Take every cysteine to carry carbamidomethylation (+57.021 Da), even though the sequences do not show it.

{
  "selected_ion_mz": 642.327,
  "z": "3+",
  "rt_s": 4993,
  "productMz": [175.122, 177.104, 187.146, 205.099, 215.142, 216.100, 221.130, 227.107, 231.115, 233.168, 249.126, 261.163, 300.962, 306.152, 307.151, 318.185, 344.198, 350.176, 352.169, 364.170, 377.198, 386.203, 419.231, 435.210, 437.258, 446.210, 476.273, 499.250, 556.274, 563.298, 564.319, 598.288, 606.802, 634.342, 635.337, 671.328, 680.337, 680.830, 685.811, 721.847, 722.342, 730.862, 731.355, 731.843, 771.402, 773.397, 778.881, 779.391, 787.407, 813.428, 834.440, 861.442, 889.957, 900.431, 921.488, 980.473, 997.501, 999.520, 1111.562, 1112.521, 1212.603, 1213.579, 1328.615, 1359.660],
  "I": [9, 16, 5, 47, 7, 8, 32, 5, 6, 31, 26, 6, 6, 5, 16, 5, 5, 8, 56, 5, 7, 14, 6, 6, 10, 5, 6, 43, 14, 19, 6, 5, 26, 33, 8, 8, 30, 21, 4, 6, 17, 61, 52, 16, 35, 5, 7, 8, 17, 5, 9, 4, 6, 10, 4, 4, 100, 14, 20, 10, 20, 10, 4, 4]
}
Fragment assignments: y1 (175.12); y3 (377.20); y4 (476.27); y5 (563.30); y6 (634.34); y7 (771.40); y7(2+) (386.20); y8 (900.43); y9 (997.50); y9(2+) (499.25); y10 (1111.56); y10(2+) (556.27); y11 (1212.60); y11(2+) (606.80); y12 (1359.66); y12(2+) (680.34); y13(2+) (730.86); y14(2+) (787.41); b2 (205.10); b3 (352.17); y9-NH3 (980.47); y11-NH3(2+) (598.29); y12-H2O(2+) (671.33); y13-H2O(2+) (721.85); y13-NH3(2+) (722.34); y14-NH3(2+) (778.88); a2 (177.10); internal-IT-CO (187.15); internal-IT (215.14); internal-TN (216.10); internal-TF-CO (221.13); internal-PE (227.11); internal-TF-H2O (231.12); internal-FI-CO (233.17); internal-TF (249.13); internal-FI (261.16); internal-GFI (318.19); internal-TFT (350.18); internal-GFIT (419.23)
Sequence: FGFITFTNPEHASVAMR - 0.99
Formula: C88H129N23O24S
Monoisotopic mass: 1923.9302 Da
Explained intensity: 76%
Cleavages seen: 14 of 16
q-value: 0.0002
Protein: RNA-binding protein 3 (RBM3, P98179)
Protein's organism: Homo sapiens
Measured neutral mass: 1923.959 Da
Cleavage: one end was not made by the enzyme
Residues whose order the peaks leave open: F1-G2, A15-M16

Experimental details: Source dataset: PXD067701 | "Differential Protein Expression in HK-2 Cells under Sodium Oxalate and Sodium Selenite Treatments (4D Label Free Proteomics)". Taxonomy: Homo sapiens. Conditions of this sample: strain: HK-2; material: cells. The enzyme used for digestion was trypsin. MS2 spectra: HCD, acquired on Q Exactive.